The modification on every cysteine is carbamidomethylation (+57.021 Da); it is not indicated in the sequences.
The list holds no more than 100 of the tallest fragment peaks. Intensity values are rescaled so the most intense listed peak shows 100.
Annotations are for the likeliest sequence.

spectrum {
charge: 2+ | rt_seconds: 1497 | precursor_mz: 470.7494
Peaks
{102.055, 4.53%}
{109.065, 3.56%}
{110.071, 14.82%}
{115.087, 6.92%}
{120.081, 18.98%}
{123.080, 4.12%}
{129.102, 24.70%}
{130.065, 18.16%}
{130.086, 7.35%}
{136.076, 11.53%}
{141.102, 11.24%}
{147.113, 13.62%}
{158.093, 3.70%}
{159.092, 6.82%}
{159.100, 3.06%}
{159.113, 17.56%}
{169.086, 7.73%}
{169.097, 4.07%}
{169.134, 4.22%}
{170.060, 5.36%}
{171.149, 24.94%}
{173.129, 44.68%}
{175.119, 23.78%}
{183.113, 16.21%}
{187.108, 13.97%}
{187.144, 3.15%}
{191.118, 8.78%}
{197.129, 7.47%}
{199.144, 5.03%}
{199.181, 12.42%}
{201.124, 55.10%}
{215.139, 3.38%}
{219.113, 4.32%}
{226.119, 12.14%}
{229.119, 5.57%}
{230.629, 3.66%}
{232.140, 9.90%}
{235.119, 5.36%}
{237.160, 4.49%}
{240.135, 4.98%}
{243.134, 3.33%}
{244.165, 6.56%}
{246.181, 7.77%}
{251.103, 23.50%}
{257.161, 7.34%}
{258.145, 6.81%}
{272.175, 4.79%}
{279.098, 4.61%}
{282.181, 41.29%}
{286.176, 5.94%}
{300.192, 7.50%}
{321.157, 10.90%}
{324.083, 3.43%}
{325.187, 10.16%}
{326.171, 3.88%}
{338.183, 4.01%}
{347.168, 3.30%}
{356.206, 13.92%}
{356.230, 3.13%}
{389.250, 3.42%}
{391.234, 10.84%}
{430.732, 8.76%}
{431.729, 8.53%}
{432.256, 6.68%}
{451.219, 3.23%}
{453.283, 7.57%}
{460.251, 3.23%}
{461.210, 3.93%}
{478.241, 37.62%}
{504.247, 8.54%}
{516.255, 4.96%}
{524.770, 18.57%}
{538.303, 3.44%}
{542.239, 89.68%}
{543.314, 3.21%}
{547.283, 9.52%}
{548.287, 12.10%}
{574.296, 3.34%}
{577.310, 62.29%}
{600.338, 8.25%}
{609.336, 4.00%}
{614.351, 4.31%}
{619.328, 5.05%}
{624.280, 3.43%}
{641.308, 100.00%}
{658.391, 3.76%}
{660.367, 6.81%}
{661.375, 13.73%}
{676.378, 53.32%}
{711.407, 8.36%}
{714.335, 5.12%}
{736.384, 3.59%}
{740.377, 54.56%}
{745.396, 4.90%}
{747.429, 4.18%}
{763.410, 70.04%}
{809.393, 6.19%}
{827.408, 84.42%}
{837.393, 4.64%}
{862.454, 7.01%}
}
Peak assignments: 175.119 y1 +R, 338.183 y2 +Y, 542.239 y4 +GM[Oxidation], 641.308 y5 +V, 321.157 y5^2, 740.377 y6 +V, 827.408 y7 +S, 201.124 b2 +IS, 300.192 b3 +V, 158.093 y1-NH3, 478.241 y4-CH4SO, 577.310 y5-CH4SO, 624.280 y5-NH3, 676.378 y6-CH4SO, 763.410 y7-CH4SO, 809.393 y7-H2O, 183.113 b2-H2O, 282.181 b3-H2O, 173.129 a2, 286.176 internal-SVV, 136.076 imm. Y
Peptide call: ISVVGM[Oxidation]YR
Match confidence: 0.99
Mods: oxidation on M6
Elemental formula: C41H69N11O12S
Intensity explained: 56%
Bond coverage: 6 of 7
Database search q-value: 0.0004
Observed mass: 939.484 Da

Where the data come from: The enzyme used for digestion was trypsin. MS instrument: Orbitrap Exploris 480 | fragmentation: HCD.